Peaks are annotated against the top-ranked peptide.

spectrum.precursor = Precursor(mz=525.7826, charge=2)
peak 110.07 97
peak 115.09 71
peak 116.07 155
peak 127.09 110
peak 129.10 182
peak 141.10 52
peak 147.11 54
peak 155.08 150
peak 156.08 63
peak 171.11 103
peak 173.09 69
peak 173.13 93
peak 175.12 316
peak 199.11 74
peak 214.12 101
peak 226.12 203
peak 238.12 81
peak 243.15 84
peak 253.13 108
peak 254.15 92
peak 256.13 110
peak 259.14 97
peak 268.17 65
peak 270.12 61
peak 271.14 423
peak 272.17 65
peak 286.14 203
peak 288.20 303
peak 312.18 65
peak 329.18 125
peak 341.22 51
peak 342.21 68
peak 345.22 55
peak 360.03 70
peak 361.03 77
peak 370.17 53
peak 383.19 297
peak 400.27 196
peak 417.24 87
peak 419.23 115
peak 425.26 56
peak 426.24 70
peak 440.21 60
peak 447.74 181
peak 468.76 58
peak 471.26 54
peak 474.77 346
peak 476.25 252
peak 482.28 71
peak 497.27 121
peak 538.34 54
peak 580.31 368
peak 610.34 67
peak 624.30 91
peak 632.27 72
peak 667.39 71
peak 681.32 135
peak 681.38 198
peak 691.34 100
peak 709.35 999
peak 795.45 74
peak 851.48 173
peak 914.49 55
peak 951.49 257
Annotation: 175.12 y1, 288.20 y2, 342.21 b2, 417.24 y3, 471.26 b3, 476.25 y6²⁺, 580.31 y4, 691.34 y5-H2O, 709.35 y5, 951.49 y6
Call: VK(gg)EYELR, probability 99%
Molecular formula: C46H75N13O15; Calculated monoisotopic mass: 1049.5506 Da; Error: +0.1 ppm; Explained intensity: 32%; Bonds covered: 6 of 6; Stretches of unproven order: none

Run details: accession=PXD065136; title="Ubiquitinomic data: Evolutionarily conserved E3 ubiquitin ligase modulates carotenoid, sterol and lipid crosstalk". Sample species: Phaffia rhodozyma. Sample conditions: strain: CBS 6938; material: cells; time: 12 h culture; extract: K-ε-GG ubiquitin remnant peptide enrichment. The protease used was trypsin. Acquisition: HCD on Q Exactive HF-X.